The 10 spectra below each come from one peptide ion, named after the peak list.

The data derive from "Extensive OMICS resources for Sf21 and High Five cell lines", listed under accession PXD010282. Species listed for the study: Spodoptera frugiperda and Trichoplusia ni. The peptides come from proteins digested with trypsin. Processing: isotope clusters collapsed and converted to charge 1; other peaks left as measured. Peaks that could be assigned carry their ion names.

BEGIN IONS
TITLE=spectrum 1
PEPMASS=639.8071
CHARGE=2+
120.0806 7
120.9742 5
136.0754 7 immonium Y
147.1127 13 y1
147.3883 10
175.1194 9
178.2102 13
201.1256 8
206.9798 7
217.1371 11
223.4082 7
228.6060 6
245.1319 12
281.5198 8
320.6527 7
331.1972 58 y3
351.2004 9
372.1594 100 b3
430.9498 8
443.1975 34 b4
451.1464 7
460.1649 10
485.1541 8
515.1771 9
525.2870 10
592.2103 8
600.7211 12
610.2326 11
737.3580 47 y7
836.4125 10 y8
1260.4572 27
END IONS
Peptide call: (pyro)-QLM(ox)AVGDAYPSK
Certainty: 90%
Close rivals: none found
Modified residues: cyclisation to pyroglutamate on the N-terminus and oxidation on M3
Explained intensity: 54%
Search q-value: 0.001

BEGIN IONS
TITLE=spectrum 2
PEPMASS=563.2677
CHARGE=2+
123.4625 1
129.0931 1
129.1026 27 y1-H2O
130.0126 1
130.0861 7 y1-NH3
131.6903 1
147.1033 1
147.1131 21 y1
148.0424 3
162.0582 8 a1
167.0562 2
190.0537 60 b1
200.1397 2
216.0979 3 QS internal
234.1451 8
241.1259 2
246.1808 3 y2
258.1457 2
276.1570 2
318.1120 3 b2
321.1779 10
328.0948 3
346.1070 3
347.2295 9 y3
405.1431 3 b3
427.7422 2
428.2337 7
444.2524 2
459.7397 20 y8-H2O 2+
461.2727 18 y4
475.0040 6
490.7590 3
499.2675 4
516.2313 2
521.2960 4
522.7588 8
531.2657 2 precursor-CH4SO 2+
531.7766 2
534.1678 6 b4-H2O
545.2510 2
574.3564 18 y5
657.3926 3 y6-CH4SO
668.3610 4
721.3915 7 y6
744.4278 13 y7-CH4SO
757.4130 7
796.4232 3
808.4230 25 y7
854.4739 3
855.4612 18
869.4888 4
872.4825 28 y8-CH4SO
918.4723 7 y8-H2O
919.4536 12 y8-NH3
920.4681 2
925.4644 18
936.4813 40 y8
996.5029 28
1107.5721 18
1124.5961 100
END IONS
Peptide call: (ac)-M(ox)QSM(ox)INTVK
Certainty: 99%
Close rivals: none found
Modified residues: acetylation on the N-terminus, oxidation on M1 and oxidation on M4
Explained intensity: 54%
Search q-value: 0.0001

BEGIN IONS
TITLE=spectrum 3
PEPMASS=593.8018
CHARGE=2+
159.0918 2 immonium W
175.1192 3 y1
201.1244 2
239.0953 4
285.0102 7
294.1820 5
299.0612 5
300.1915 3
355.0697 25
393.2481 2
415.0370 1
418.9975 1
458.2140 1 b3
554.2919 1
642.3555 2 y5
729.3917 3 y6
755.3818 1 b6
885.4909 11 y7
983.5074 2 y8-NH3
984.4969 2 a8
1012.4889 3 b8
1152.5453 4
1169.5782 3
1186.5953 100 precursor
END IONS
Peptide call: WDRSPLQER
Certainty: 90%
Close rivals: none found
Modified residues: none
Explained intensity: 68%
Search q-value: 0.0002

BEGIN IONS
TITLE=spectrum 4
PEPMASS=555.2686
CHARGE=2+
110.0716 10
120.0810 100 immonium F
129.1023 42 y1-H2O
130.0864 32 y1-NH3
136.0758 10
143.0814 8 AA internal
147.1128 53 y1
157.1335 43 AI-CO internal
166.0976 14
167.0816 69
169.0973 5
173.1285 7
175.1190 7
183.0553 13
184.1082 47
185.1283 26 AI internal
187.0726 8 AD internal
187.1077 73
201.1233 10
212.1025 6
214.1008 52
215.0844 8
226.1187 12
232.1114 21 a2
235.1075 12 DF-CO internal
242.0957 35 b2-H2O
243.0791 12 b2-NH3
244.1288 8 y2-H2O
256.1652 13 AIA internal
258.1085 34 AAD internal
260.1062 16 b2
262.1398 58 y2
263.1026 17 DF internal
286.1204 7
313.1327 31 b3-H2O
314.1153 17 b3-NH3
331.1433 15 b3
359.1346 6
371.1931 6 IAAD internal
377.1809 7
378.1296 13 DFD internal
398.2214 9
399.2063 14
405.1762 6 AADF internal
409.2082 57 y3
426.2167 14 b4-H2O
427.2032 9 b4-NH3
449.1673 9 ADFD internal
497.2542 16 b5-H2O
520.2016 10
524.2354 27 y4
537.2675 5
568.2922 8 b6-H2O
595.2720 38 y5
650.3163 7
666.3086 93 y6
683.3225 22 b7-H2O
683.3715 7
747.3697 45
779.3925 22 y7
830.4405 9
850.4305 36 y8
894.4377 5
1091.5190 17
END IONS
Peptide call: QMAIAADFDK
Certainty: 99%
Close rivals: none found
Modified residues: none
Explained intensity: 67%
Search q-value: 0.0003

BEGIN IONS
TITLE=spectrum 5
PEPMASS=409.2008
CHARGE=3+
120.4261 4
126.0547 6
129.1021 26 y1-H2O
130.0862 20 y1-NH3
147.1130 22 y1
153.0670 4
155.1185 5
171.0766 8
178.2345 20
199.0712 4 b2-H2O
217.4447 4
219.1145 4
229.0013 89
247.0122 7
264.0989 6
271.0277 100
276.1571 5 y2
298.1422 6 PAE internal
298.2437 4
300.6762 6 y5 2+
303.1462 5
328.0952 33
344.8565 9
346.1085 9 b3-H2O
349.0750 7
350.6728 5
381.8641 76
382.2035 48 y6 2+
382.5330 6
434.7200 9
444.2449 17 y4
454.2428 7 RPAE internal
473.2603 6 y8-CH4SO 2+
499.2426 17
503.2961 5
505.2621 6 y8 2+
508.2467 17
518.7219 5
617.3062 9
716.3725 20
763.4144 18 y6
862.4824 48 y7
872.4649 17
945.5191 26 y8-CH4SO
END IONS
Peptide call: ESM(ox)VYRPAEK
Certainty: 99%
Close rivals: none found
Modified residues: oxidation on M3
Explained intensity: 36%
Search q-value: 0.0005

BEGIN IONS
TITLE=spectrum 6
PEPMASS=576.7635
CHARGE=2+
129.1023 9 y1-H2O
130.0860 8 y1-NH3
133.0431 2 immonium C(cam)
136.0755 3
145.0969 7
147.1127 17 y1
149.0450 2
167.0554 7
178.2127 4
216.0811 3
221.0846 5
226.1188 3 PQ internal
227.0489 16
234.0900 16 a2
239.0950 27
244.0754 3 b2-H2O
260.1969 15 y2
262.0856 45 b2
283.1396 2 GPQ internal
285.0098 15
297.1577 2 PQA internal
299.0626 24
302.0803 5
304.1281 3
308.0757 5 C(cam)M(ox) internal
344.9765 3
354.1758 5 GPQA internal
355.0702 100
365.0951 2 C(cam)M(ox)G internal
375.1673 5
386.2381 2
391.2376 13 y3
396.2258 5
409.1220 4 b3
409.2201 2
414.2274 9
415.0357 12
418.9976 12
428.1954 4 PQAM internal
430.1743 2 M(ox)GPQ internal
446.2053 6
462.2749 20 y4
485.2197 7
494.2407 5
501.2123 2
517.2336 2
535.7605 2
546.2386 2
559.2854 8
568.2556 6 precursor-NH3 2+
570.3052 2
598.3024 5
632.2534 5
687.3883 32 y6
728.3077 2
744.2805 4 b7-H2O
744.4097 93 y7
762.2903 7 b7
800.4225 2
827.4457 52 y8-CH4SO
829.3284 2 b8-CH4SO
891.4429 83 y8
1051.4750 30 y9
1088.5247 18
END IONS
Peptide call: TC(cam)M(ox)GPQAMLK
Certainty: 99%
Close rivals: none found
Modified residues: carbamidomethylation on C2 and oxidation on M3
Explained intensity: 59%
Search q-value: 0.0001

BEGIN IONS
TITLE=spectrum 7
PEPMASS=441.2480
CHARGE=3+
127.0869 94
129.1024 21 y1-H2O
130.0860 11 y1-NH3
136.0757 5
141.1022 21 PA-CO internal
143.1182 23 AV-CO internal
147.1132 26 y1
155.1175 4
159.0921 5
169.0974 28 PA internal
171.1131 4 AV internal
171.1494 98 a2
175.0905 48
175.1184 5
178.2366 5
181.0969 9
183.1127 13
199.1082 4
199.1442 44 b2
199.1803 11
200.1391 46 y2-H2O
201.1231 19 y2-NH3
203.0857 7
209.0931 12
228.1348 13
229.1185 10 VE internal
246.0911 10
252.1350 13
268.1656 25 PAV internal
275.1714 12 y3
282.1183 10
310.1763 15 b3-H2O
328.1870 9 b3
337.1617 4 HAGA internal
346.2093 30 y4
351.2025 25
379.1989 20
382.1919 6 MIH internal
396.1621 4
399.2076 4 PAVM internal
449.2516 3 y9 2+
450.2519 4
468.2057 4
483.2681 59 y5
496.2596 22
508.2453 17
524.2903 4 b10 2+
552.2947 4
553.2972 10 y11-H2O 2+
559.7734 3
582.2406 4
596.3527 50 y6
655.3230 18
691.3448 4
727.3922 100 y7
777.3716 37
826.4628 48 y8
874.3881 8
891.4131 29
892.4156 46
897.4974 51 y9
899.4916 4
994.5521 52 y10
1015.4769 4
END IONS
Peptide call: VVEPAVMIHAGAK
Certainty: 99%
Close rivals: none found
Modified residues: none
Explained intensity: 61%
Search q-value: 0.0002

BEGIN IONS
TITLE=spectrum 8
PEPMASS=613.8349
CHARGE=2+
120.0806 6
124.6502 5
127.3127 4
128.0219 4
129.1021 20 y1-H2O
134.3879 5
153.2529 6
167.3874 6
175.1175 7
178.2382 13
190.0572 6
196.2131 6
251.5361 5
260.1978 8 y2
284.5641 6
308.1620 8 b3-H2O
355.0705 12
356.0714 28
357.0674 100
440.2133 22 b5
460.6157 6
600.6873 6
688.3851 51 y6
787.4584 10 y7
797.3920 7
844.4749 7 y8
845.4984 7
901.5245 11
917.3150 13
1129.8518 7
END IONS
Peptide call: (pyro)-QLTGGVAIEDLK
Certainty: 90%
Close rivals: none found
Modified residues: cyclisation to pyroglutamate on the N-terminus
Explained intensity: 31%
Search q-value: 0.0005

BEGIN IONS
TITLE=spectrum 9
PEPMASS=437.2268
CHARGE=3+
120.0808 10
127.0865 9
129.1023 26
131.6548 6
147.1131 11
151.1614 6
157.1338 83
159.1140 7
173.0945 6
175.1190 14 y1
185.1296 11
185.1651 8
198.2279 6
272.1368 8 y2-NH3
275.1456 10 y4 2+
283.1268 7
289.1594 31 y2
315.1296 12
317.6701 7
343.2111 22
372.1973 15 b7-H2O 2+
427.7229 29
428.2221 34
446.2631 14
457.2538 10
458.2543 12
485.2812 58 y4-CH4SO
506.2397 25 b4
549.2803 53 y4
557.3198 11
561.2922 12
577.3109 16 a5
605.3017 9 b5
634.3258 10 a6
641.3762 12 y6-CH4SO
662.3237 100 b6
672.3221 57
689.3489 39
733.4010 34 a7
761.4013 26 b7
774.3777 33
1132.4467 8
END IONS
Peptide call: YREGVGVIM(ox)NR
Certainty: 99%
Close rivals: none found
Modified residues: oxidation on M9
Explained intensity: 46%
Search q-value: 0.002

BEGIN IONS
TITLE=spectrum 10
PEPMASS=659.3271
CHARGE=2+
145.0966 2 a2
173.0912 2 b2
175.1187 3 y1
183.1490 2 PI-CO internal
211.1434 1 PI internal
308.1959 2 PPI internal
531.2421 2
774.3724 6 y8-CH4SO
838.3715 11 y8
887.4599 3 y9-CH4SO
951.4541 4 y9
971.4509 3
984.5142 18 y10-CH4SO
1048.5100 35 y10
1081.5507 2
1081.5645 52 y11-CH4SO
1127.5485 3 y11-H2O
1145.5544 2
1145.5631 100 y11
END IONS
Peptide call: TAPPIGGM(ox)ISSDR
Certainty: 90%
Close rivals: none found
Modified residues: oxidation on M8
Explained intensity: 96%
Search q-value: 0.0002